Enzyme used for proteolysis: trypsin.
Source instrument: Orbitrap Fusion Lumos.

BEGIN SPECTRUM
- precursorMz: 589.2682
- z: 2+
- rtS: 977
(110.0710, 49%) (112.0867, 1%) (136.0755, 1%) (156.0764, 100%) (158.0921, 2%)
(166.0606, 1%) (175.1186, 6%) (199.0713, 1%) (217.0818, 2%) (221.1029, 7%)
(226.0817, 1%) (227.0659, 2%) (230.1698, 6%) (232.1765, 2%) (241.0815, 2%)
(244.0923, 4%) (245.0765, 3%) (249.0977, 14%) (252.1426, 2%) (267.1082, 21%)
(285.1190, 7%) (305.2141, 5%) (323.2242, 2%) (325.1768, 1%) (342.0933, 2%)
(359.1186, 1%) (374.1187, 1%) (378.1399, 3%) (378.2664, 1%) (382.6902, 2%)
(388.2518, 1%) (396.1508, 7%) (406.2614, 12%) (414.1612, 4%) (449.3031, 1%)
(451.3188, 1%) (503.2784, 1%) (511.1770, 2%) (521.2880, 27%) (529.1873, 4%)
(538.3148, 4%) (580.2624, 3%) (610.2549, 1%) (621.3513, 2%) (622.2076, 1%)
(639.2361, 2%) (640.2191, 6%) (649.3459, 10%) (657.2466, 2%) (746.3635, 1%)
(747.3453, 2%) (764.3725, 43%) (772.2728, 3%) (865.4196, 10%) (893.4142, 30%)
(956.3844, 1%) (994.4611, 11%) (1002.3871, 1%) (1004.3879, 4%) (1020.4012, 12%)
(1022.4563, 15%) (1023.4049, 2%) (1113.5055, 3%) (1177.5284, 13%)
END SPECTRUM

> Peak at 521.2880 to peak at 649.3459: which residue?
Gap of 128.0579 observed, consistent with residue mass 128.0586 for glutamine (Q).

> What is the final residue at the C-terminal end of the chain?
H, that is, histidine.

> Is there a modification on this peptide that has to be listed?
Yes, this peptide carries a TMTpro tag on the N-terminus.

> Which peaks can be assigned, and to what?
| m/z | ion |
|---|---|
| 156.0764 | y1+ +H |
| 285.1190 | y2+ +E |
| 414.1612 | y3+ +E |
| 529.1873 | y4+ +D |
| 657.2466 | y5+ +Q |
| 772.2728 | y6+ +D |
| 406.2614 | b1+ +(+304.21)-T |
| 521.2880 | b2+ +D |
| 649.3459 | b3+ +Q |
| 764.3725 | b4+ +D |
| 893.4142 | b5+ +E |
| 1022.4563 | b6+ +E |
| 267.1082 | y2-H2O+ |
| 396.1508 | y3-H2O+ |
| 511.1770 | y4-H2O+ |
| 639.2361 | y5-H2O+ |
| 640.2191 | y5-NH3+ |
| 503.2784 | b2-H2O+ |
| 746.3635 | b4-H2O+ |
| 747.3453 | b4-NH3+ |
| 378.2664 | a1+ |
| 621.3513 | a3+ |
| 865.4196 | a5+ |
| 994.4611 | a6+ |
| 580.2624 | precursor-H2O++ |
| 1177.5284 | precursor+ |
| 217.0818 | internal-DE-CO |
| 227.0659 | internal-DE-H2O |
| 244.0923 | internal-DQ |
| 245.0765 | internal-DE |
| 359.1186 | internal-DQD |
| 374.1187 | internal-DEE |
| 110.0710 | immonium H |
| 305.2141 | tag ion |

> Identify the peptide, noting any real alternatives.
(+304.21)-TDQDEEH, 0.99